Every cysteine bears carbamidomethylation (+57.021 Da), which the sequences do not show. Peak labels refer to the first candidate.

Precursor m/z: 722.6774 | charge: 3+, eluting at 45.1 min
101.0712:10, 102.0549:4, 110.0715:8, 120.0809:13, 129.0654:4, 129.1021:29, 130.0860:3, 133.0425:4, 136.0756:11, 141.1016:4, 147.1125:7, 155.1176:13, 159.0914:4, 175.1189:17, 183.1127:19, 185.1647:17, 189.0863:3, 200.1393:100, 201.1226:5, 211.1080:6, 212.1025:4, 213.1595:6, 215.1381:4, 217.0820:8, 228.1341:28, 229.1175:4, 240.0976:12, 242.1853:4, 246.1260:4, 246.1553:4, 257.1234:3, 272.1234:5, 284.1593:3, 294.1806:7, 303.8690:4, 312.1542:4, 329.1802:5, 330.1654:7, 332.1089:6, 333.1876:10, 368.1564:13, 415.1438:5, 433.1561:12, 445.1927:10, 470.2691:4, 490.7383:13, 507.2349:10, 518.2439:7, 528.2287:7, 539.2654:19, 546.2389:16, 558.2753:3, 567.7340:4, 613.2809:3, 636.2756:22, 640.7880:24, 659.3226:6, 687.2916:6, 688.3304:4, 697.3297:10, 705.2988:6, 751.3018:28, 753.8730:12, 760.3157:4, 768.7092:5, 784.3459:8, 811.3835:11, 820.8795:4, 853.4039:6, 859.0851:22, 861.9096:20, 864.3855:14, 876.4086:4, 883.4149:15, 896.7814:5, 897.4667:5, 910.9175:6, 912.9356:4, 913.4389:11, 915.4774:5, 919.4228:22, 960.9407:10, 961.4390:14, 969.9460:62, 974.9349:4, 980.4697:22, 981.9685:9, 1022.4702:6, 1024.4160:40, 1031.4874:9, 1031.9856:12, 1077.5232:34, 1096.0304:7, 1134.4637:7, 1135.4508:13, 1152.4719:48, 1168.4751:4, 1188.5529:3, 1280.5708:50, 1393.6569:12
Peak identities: 101.0712 = immonium Q | 102.0549 = immonium E | 133.0425 = immonium C(cam) | 175.1189 = y1+ | 189.0863 = int. TD-CO | 200.1393 = a2+ | 201.1226 = int. DL-CO | 211.1080 = b2-NH3+ | 215.1381 = int. LT | 217.0820 = int. TD | 228.1341 = b2+ | 229.1175 = int. DL | 242.1853 = int. IK | 246.1553 = y2+ | 312.1542 = b3-NH3+ | 329.1802 = b3+ | 330.1654 = int. LTD | 332.1089 = int. DTD | 433.1561 = int. TDTD | 445.1927 = int. DTDL | 507.2349 = y4+ | 528.2287 = b5-NH3+ | 567.7340 = y9-H2O++ | 613.2809 = y15+++ | 636.2756 = y5+ | 640.7880 = y10++ | 688.3304 = y11-H2O++ | 697.3297 = y11++ | 751.3018 = y6+ | 753.8730 = y12++ | 811.3835 = y13++ | 853.4039 = y14-NH3++ | 861.9096 = y14++ | 864.3855 = y7+ | 910.9175 = y15-NH3++ | 919.4228 = y15++ | 960.9407 = b16++ | 961.4390 = y16-NH3++ | 969.9460 = y16++ | 1024.4160 = y8+ | 1134.4637 = y9-H2O+ | 1135.4508 = y9-NH3+ | 1152.4719 = y9+ | 1280.5708 = y10+ | 1393.6569 = y11+
Interpretation: NLTDTDLIKQCIDECTAR
Estimated probability: 99%
Mods: only the fixed ones; Formula: C87H148N26O34S2; Calculated mass: 2165.0093 Da; Matched intensity: 59%; Source protein: LYR motif-containing protein 1 (LYRM1, O43325); Residues: 53-70; Protein's organism: Homo sapiens; Measured neutral mass: 2165.010 Da; Residues whose order the peaks leave open: N1-L2, C15-T16

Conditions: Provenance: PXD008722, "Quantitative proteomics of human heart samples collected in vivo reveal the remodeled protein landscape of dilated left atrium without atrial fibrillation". Taxon: Homo sapiens. Sample conditions: material: right atrium biopsy; clinical group: mitral valve regurgitation; fraction: 10. The enzyme used for digestion was trypsin. Spectra from Q Exactive, fragmentation method HCD.